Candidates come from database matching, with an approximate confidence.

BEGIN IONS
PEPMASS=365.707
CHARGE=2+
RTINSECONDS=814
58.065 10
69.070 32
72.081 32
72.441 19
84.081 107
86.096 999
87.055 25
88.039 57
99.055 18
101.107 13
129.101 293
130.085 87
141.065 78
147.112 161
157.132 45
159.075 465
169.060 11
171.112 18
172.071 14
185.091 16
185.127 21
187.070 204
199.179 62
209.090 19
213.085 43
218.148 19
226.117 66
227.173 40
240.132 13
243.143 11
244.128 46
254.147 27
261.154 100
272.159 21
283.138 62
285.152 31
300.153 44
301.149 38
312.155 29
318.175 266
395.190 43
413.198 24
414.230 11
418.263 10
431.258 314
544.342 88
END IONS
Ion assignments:
- 84.08: immonium K-NH3
- 86.10: immonium L/I
- 87.06: immonium N
- 88.04: a1
- 101.11: immonium K
- 129.10: y1-H2O
- 130.09: y1-NH3
- 147.11: y1
- 157.13: int AI-CO
- 159.08: a2
- 169.06: b2-H2O
- 171.11: int LG
- 172.07: int GN
- 185.13: int AI
- 187.07: b2
- 199.18: int IL-CO
- 227.17: int IL
- 243.14: y2-H2O
- 244.13: y2-NH3
- 261.15: y2
- 272.16: a3
- 285.15: int LGN
- 300.15: b3
- 301.15: y3-NH3
- 318.18: y3
- 414.23: y4-NH3
- 431.26: y4
- 544.34: y5
Ranking:
1) DAILGNK, high, 99%
Modified residues: none | Calculated monoisotopic mass: 729.4021 Da | From protein: Viral histone-like protein (hupB, A0A0K2GIF8) | Position in protein: 89-95 | Protein's organism: Nitrospira moscoviensis | Order not shown by the fragments: D1-A2

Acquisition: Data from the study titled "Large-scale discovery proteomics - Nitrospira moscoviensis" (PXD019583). Sample source (organism): Nitrospira moscoviensis. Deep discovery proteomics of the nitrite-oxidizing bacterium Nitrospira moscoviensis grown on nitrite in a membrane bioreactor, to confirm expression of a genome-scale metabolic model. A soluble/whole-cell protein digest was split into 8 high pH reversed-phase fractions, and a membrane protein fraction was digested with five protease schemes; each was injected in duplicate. Sample conditions: run type: fraction series; strain: M-1; genome: NZ_CP011801.1; material: cells; medium: NOB mineral salts medium with nitrite; setting: membrane bioreactor, steady state; extract: soluble protein fraction, high pH reversed-phase fractionated; fraction: high pH fraction 1. The protease used was trypsin. What were the spectra measured on? Q Exactive.